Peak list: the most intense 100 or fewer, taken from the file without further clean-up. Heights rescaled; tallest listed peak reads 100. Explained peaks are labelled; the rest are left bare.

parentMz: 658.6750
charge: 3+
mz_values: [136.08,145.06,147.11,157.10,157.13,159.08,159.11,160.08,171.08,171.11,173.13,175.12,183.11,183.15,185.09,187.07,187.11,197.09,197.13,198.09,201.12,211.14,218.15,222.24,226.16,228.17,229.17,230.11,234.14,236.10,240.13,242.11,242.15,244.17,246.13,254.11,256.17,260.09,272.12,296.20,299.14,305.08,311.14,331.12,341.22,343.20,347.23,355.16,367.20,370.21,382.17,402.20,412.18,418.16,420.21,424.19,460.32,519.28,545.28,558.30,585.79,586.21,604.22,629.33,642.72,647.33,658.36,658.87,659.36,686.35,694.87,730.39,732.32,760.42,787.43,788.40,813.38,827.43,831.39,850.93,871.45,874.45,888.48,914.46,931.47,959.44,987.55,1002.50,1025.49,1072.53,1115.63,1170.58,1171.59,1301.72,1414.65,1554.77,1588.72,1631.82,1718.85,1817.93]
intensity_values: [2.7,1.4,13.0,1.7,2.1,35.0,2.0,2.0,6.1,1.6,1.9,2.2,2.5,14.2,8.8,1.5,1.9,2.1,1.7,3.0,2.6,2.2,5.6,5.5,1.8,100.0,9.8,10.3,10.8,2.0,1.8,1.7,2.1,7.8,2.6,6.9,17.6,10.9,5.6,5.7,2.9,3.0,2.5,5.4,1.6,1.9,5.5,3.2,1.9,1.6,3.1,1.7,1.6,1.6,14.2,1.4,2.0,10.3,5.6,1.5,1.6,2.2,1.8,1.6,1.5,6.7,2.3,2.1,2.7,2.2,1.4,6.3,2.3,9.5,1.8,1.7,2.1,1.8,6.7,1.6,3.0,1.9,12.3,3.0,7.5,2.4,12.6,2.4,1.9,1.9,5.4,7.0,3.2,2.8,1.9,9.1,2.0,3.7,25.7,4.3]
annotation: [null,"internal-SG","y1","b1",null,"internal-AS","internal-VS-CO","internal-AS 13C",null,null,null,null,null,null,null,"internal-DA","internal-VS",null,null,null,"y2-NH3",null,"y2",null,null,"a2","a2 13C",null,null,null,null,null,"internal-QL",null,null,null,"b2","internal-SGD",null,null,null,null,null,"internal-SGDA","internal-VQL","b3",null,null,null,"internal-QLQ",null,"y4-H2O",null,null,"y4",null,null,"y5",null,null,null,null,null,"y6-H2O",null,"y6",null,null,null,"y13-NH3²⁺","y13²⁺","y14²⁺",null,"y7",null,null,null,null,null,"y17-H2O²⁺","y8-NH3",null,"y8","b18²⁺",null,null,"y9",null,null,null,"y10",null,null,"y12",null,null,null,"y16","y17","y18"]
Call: [+57.0215]-VVSGDASGEKVQLQVDSAK (confidence 0.85); else anything else (confidence 0.15)
PTMs: carbamidomethylation on the N-terminus | Error: -1.7 ppm | Matched intensity: 61% | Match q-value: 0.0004 | Protein: Dihydrolipoyl dehydrogenase (BJF96_g10033, A0A2J8D0L6) | Protein positions: 279-297 | Neutral mass: 1973.003 Da | Order not fixed by the main ion series: G4-D5, G8-E9, D16-S17

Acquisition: The sample derives from Verticillium dahliae JR2. Sample conditions: strain: JR2; material: mycelium; medium: potato dextrose medium; time: 5 days growth; extract: GFP-Trap pull-down eluate. Proteins were digested with trypsin. MS/MS acquired on Q Exactive HF. Peaks come from MaxQuant's processed lists, in which most multiply charged fragments are given as 1+.